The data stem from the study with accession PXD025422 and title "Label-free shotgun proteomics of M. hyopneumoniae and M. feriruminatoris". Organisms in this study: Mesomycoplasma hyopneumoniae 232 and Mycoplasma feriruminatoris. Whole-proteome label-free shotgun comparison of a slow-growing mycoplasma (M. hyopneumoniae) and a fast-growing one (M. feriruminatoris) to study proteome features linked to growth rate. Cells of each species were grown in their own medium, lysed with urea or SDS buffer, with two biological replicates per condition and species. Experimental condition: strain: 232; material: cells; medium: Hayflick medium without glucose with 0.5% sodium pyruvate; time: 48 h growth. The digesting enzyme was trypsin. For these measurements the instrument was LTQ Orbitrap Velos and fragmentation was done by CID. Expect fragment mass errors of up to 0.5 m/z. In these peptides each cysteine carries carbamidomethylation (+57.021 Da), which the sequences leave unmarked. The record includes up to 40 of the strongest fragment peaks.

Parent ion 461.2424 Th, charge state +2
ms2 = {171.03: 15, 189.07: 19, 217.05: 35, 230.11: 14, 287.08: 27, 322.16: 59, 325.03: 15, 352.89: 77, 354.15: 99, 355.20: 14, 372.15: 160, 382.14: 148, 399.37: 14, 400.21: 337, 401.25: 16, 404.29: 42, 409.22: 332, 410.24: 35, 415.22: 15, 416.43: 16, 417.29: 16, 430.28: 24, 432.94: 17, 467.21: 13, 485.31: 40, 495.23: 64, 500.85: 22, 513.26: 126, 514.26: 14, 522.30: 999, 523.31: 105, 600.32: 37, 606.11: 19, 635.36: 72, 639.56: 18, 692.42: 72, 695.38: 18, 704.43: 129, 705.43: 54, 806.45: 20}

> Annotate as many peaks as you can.
522.30,y4
400.21,b5
409.22,y3
372.15,a5
382.14,b5-H2O
513.26,b6
523.31,y4 13C
635.36,y5
692.42,y6
495.23,b6-H2O
322.16,y2
404.29,y7^2+
485.31,a6
600.32,b7
410.24,y3 13C
287.08,b4
401.25,b5 13C
514.26,b6 13C

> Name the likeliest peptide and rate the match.
  GGDGIISFR - 99%

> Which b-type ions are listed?
b4, b5, b6 and b7.